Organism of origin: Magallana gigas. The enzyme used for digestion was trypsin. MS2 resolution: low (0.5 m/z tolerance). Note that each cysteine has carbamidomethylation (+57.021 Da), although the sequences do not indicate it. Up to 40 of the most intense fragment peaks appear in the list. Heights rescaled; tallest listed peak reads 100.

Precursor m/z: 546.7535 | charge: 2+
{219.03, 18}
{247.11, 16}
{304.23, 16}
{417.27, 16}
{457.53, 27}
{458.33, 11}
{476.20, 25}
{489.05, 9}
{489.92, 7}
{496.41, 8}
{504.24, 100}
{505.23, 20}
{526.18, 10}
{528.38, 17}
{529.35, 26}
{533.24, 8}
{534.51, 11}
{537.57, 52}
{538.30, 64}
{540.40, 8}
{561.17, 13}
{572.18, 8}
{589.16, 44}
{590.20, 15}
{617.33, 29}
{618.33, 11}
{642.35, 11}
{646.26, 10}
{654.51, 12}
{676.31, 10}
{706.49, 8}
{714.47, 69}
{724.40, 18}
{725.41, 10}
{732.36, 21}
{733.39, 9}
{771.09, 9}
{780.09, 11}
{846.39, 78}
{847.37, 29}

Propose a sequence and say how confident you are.
DMNDISLER
Estimated confidence: secure, 99%

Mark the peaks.
304.23 y(2) | 417.27 y(3) | 504.24 y(4) | 617.33 y(5) | 732.36 y(6) | 846.39 y(7) | 247.11 b(2) | 476.20 b(4) | 589.16 b(5) | 676.31 b(6) | 572.18 b(5)-NH3 | 219.03 a(2) | 561.17 a(5) | 537.57 precursor-H2O²⁺ | 505.23 y(4) M+1 | 590.20 b(5) M+1 | 618.33 y(5) M+1 | 733.39 y(6) M+1 | 847.37 y(7) M+1

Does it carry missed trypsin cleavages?
It has none.

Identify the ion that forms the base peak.
What appears at m/z 504.24 is y(4), namely the last 4 residues (SLER), charge 1+.